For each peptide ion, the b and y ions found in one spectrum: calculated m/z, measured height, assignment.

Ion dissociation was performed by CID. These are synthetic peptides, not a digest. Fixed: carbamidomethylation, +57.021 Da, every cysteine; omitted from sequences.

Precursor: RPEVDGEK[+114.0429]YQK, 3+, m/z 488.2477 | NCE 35
147.113 <9.0> [y1]
241.640 <1.0> [b4^2+]
254.161 <22.0> [b2]
275.171 <12.0> [y2]
299.153 <2.0> [b5^2+]
327.664 <3.0> [b6^2+]
340.690 <28.0> [y4^2+]
383.204 <46.0> [b3]
392.185 <8.0> [b7^2+]
405.211 <8.0> [y5^2+]
433.722 <100.0> [y6^2+]
438.235 <62.0> [y3]
482.272 <7.0> [b4]
491.235 <2.0> [y7^2+]
513.254 <38.0> [b8^2+]
540.770 <8.0> [y8^2+]
594.786 <21.0> [b9^2+]
597.299 <89.0> [b5]
605.291 <3.0> [y9^2+]
654.321 <24.0> [b6]
658.815 <47.0> [b10^2+]
680.373 <40.0> [y4]
783.363 <35.0> [b7]
809.415 <4.0> [y5]
866.437 <5.0> [y6]
981.464 <3.0> [y7]
1025.501 <2.0> [b8]

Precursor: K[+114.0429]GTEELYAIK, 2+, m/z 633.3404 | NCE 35
260.197 <28.0> [y2]
300.167 <72.0> [b2]
304.194 <1.0> [y5^2+]
330.153 <3.0> [b5^2+]
331.234 <44.0> [y3]
368.716 <3.0> [y6^2+]
386.695 <6.0> [b6^2+]
401.214 <23.0> [b3]
433.237 <3.0> [y7^2+]
468.227 <23.0> [b7^2+]
483.761 <18.0> [y8^2+]
494.297 <76.0> [y4]
503.746 <22.0> [b8^2+]
512.271 <37.0> [y9^2+]
530.257 <22.0> [b4]
560.288 <17.0> [b9^2+]
607.381 <100.0> [y5]
659.299 <31.0> [b5]
736.424 <41.0> [y6]
772.384 <51.0> [b6]
865.467 <57.0> [y7]
935.447 <51.0> [b7]
966.514 <76.0> [y8]
1006.484 <71.0> [b8]
1023.536 <40.0> [y9]
1119.568 <73.0> [b9]

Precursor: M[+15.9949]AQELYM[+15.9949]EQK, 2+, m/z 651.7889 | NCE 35
219.080 <12.0> [b2]
275.171 <4.0> [y2]
347.138 <25.0> [b3]
404.214 <12.0> [y3]
414.202 <2.0> [y6^2+]
476.181 <24.0> [b4]
478.723 <2.0> [y7^2+]
542.753 <15.0> [y8^2+]
551.249 <51.0> [y4]
589.265 <37.0> [b5]
714.313 <100.0> [y5]
752.328 <20.0> [b6]
827.397 <56.0> [y6]
899.364 <17.0> [b7]
956.439 <70.0> [y7]
1028.406 <12.0> [b8]
1084.498 <42.0> [y8]
1155.535 <4.0> [y9]
1156.465 <17.0> [b9]

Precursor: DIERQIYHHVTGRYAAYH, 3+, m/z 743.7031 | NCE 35
319.140 <2.0> [y2]
390.177 <1.0> [y3]
461.214 <1.0> [y4]
514.262 <4.0> [b4]
519.262 <2.0> [y9^2+]
528.267 <4.0> [b8^2+]
587.791 <8.0> [y10^2+]
596.797 <11.0> [b9^2+]
624.278 <6.0> [y5]
642.321 <2.0> [b5]
646.331 <14.0> [b10^2+]
656.321 <5.0> [y11^2+]
696.855 <3.0> [b11^2+]
725.365 <10.0> [b12^2+]
755.405 <3.0> [b6]
780.379 <1.0> [y6]
794.394 <2.0> [y13^2+]
803.416 <4.0> [b13^2+]
837.400 <5.0> [y7]
858.424 <2.0> [y14^2+]
884.948 <2.0> [b14^2+]
918.468 <8.0> [b7]
920.466 <10.0> [b15^2+]
936.474 <1.0> [y15^2+]
938.448 <26.0> [y8]
955.985 <23.0> [b16^2+]
1037.516 <100.0> [y9]
1055.527 <25.0> [b8]
1057.538 <4.0> [y17^2+]
1174.575 <3.0> [y10]

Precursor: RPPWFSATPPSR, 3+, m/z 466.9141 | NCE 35
228.632 <26.1> [y4^2+]
279.156 <17.4> [y5^2+]
342.684 <4.3> [b5^2+]
359.204 <13.0> [y3]
386.200 <13.0> [b6^2+]
421.719 <39.1> [b7^2+]
456.257 <100.0> [y4]
472.243 <8.7> [b8^2+]
557.304 <30.4> [y5]
628.341 <4.3> [y6]
684.362 <8.7> [b5]
715.373 <4.3> [y7]
842.431 <4.3> [b7]
943.478 <8.7> [b8]